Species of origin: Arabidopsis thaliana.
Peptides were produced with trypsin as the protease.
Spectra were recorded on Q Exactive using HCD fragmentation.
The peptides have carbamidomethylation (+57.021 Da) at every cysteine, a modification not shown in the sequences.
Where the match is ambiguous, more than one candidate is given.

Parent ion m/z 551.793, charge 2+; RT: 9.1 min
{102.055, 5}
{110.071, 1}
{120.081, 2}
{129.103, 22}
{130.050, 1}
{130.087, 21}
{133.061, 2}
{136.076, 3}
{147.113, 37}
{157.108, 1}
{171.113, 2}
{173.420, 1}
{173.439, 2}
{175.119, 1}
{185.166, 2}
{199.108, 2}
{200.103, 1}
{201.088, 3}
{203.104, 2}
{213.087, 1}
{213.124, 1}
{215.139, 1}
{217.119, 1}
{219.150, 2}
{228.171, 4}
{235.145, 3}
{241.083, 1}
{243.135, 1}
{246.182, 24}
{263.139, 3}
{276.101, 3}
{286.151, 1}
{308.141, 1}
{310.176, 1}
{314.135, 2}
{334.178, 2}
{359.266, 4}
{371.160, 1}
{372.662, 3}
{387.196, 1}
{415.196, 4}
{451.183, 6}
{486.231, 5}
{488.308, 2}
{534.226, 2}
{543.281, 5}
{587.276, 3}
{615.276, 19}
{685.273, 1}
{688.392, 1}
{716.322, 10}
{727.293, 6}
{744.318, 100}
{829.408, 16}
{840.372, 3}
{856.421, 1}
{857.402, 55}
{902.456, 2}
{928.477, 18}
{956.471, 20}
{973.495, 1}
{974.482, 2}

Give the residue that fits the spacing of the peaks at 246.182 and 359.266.
They sit 113.084 apart, and that matches leucine or isoleucine (L/I) (residue mass 113.084).

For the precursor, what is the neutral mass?
1101.571 Da, which is the difference m/z − 1.00728 multiplied by 2.

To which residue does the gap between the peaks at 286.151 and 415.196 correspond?
The gap equals 129.045 and corresponds to glutamate (E), which has a residue mass of 129.043.

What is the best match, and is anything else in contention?
1. REEAEEIVK - 0.99

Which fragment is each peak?
147.11 y1, 246.18 y2, 359.27 y3, 488.31 y4, 688.39 y6, 286.15 b2, 415.20 b3, 486.23 b4, 615.28 b5, 308.14 b5 2+, 744.32 b6, 372.66 b6 2+, 857.40 b7, 956.47 b8, 129.10 y1-H2O, 130.09 y1-NH3, 228.17 y2-H2O, 727.29 b6-NH3, 840.37 b7-NH3, 387.20 a3, 587.28 a5, 716.32 a6, 829.41 a7, 928.48 a8, 543.28 parent-NH3 2+, 201.09 internal-EA, 215.14 internal-EI-CO, 243.14 internal-EI, 102.06 imm. E